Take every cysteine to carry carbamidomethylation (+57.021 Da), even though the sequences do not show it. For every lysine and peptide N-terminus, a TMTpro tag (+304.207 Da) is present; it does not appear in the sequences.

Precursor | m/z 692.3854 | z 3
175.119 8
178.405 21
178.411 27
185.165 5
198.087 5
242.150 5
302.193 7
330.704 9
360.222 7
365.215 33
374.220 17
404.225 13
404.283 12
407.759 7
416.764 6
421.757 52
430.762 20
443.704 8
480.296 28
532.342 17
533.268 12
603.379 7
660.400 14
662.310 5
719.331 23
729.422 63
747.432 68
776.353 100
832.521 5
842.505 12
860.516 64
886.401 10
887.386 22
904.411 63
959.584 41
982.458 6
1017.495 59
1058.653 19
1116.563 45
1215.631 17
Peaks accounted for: 175.119 is y1 +R, 404.225 is y3 +TQ, 533.268 is y4 +E, 662.310 is y5 +E, 719.331 is y6 +G, 776.353 is y7 +G, 904.411 is y8 +Q, 1017.495 is y9 +L, 1116.563 is y10 +V, 1215.631 is y11 +V, 404.283 is b1 +V, 532.342 is b2 +Q, 603.379 is b3 +A, 660.400 is b4 +G, 747.432 is b5 +S, 860.516 is b6 +I, 959.584 is b7 +V, 1058.653 is b8 +V, 886.401 is y8-H2O, 887.386 is y8-NH3, 443.704 is y8-H2O++, 729.422 is b5-H2O, 842.505 is b6-H2O, 832.521 is a6, 242.150 is LQ internal
Proposed sequence: VQAGSIVVLQGGEETQR, confident, 99%
Mods: only the fixed ones | Elemental formula: C82[13C]7H152N24[15N]2O30 | Calculated monoisotopic mass: 2074.1343 Da | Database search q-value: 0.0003 | Protein's organism: Homo sapiens | Peptide ends: one end was not made by the enzyme

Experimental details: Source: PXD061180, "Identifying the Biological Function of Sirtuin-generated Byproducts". The sample material stems from Homo sapiens. The sample: strain: HCT116; material: cell lysate; extract: soluble fraction after 48-58 °C heat gradient; multiplexed treatments: water control, O-acetyl-ADP-ribose, ADP-ribose, nicotinamide, NAD, AMP (1 mM each). The proteins were cleaved with trypsin. Instrument and fragmentation method: Orbitrap Fusion Lumos, HCD.